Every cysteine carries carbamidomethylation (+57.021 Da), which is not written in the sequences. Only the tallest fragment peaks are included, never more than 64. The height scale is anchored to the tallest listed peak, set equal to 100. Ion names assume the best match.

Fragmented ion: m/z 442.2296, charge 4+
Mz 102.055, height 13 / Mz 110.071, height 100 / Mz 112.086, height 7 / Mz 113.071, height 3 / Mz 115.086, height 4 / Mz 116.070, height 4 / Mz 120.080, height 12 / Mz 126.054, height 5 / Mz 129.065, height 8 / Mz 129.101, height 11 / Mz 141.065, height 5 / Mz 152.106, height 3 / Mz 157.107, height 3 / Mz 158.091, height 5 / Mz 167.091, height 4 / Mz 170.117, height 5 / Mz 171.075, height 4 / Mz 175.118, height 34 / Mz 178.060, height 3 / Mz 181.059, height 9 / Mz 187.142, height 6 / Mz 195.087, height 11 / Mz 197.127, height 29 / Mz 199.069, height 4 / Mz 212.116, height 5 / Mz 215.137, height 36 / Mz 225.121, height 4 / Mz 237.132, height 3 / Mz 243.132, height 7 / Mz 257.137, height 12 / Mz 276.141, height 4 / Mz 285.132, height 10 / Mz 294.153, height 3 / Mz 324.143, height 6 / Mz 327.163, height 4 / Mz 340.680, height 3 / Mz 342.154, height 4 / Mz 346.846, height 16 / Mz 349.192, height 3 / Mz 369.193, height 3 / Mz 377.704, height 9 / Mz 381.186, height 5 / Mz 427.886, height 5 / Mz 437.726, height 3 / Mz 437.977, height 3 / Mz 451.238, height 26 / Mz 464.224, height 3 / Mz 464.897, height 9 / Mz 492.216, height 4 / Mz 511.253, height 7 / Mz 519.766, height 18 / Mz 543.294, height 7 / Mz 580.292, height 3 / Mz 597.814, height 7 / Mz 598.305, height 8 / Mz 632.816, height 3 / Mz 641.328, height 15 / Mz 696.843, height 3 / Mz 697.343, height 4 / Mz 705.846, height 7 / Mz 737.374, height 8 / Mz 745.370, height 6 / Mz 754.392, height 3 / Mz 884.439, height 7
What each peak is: 175.118 is y1 +R, 349.192 is y5(2+), 377.704 is y6(2+) +G, 451.238 is y7(2+) +F, 519.766 is y8(2+) +H, 346.846 is y8(3+), 597.814 is y10(2+) +GV, 641.328 is y11(2+) +S, 427.886 is y11(3+), 705.846 is y12(2+) +E, 243.132 is b2 +EL, 157.107 is y1-H2O, 158.091 is y1-NH3, 543.294 is y4-NH3, 340.680 is y5-NH3(2+), 737.374 is y6-NH3, 369.193 is y6-NH3(2+), 884.439 is y7-NH3, 511.253 is y8-NH3(2+), 632.816 is y11-NH3(2+), 696.843 is y12-H2O(2+), 225.121 is b2-H2O, 102.055 is a1, 215.137 is a2, 437.726 is parent-H2O(4+), 167.091 is internal GH-CO, 195.087 is internal GH, 237.132 is internal VH, 257.137 is internal HF-CO, 285.132 is internal HF, 294.153 is internal GVH, 342.154 is internal HFG, 381.186 is internal SGVH, 110.071 is Imm-H, 112.086 is Imm-R-NH3, 120.080 is Imm-F, 437.977 is parent-H2O(4+) M+1, 697.343 is y12-H2O(2+) M+1
Putative peptide: ELLESGVHFGHQTRR
Conf.: near certain, 99%
Competing matches: nothing close
PTMs: none | Molecular formula: C76H120N26O23 | Calculated mass: 1764.9020 Da | Mass error: -7.2 ppm | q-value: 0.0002 | Source protein: Small ribosomal subunit protein uS2 (rpsB, O31212) | Protein positions: 8-22 | Precursor neutral mass: 1764.889 Da | Residues the ladder does not order: E1-L2, G6-V7, H11-R14

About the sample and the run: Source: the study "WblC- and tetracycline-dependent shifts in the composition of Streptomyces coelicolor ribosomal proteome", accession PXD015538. Material from Streptomyces coelicolor A3(2) was analysed. YEME cultures treated with 0.25 µg/ml tetracycline for 2 h; 70S ribosomes purified by sucrose gradient, urea denatured, reduced, alkylated, trypsin digested, C18 cleaned; nanoLC C18 100 min gradient, Q Exactive HCD, label-free quantification in MaxQuant. Sample conditions: strain: A3(2); material: 70S ribosome fraction; genotype: wild type; treatment: untreated. The digestion used trypsin. Spectra were recorded on Q Exactive using HCD fragmentation.